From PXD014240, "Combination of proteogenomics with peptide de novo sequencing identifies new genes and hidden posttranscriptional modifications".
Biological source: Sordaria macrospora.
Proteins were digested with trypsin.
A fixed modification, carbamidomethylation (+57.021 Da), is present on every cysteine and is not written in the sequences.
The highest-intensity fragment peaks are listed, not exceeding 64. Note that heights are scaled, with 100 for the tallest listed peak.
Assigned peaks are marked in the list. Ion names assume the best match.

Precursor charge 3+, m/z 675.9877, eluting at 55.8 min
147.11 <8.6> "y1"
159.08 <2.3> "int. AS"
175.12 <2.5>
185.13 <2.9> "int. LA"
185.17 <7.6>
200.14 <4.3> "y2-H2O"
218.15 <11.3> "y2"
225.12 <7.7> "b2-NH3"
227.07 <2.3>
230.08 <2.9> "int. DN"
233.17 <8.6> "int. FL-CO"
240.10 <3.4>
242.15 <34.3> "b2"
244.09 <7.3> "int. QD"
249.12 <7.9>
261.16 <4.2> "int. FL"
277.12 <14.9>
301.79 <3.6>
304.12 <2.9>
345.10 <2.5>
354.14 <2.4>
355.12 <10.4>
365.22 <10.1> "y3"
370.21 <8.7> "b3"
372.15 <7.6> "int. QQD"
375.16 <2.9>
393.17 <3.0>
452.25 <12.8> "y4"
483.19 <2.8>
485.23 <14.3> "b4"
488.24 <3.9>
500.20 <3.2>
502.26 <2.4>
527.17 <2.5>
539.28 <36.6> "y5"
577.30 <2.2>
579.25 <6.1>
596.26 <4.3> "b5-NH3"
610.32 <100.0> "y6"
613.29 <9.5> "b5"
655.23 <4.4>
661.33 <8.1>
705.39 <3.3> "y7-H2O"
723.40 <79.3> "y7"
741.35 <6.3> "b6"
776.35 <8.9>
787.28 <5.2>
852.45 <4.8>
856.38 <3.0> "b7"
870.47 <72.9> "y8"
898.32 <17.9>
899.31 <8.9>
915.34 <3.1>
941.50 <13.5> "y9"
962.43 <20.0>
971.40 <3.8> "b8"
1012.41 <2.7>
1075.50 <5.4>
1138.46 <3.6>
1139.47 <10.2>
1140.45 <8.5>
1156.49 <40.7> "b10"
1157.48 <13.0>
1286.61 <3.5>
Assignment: LQQDQQDDNAFLASSFAK
Estimated probability: 99%
Lower-ranked matches: nothing close
PTMs: none; Molecular formula: C87H132N24O32; Theoretical neutral mass: 2024.9439 Da; Precursor error: -1.3 ppm; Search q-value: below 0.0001; Observed mass: 2024.941 Da; Order not fixed by the main ion series: L1-Q2